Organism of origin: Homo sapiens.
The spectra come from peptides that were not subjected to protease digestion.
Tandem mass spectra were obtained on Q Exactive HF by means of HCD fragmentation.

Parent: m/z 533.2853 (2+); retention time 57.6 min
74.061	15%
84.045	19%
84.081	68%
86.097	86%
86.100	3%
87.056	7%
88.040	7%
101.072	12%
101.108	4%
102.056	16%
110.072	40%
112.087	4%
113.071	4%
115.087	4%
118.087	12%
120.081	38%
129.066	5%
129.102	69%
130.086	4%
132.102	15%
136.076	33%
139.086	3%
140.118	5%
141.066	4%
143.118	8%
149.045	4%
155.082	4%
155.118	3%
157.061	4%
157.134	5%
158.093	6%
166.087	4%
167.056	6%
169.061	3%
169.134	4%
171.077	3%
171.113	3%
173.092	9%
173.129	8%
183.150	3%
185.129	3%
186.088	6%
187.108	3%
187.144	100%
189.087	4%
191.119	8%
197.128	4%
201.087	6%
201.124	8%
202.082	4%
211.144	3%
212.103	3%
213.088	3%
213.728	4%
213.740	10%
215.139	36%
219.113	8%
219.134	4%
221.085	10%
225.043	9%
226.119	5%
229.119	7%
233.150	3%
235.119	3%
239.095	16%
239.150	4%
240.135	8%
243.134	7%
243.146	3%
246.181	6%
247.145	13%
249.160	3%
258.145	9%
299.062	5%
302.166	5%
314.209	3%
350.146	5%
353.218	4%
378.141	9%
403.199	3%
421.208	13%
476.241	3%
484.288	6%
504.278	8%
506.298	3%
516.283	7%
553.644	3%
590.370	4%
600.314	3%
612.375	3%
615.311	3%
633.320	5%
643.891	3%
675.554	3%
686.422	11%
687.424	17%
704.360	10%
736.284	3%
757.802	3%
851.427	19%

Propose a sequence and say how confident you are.
TLFAESGNKV (secure)

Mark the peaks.
  74.061 a1
  84.045 immonium E-H2O
  84.081 immonium K-NH3
  86.097 immonium L/I
  87.056 immonium N
  101.108 immonium K
  102.056 immonium E
  118.087 y1
  120.081 immonium F
  187.144 a2
  197.128 b2-H2O
  215.139 b2
  246.181 y2
  504.278 y5
  615.311 y6-H2O
  633.320 y6
  704.360 y7
  851.427 y8

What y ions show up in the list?
y1, y2, y5, y6, y7 and y8.

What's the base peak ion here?
The peak at m/z 187.144 is a2: the first 2 residues (TL), charge 1+, minus CO.